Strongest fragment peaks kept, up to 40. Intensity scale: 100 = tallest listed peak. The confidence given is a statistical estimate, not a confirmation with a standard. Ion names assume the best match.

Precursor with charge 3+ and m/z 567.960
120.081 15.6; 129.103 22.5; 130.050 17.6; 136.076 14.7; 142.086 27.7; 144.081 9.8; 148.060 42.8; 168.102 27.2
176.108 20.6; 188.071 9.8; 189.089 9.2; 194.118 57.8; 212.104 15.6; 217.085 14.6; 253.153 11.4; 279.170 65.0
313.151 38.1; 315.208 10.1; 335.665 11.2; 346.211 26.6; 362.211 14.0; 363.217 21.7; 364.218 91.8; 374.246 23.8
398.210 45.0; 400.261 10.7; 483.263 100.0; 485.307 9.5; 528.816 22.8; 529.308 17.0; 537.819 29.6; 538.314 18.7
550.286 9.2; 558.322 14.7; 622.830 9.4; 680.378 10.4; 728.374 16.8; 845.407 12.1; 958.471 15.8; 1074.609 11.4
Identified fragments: 148.060 -> y1 +E | 217.085 -> b2 +TD | 845.407 -> b7 | 958.471 -> b8 +L | 622.830 -> b11(2+) +KAS | 728.374 -> b13(2+) +PN | 130.050 -> y1-H2O | 189.089 -> a2
ID: TDTERLELKASPNVE, very likely, 90%
Chemical formula: C71H120N20O28; Share of listed intensity explained: 14%; Bond coverage: 6 of 14; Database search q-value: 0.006; Protein's organism: Homo sapiens; Precursor neutral mass: 1700.858 Da; Order taken from the database: T1-D2, T3-E7, K9-S11, P12-N13

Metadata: The sample is from Homo sapiens. Healthy donors gave serum before a meal and 3, 5, 7 and 9 h after a meal to follow how microbiota-derived (non-human) peptides in the bloodstream change over time after food intake. Serum peptidomes were searched against a combined human and human-microbiota protein database. Recorded for this sample: material: blood serum; clinical group: healthy; extract: endogenous peptides (below 10 kDa ultrafiltrate, C18 desalted). No enzymatic digestion preceded the measurement of these peptides. The instrument in this experiment was Q Exactive HF.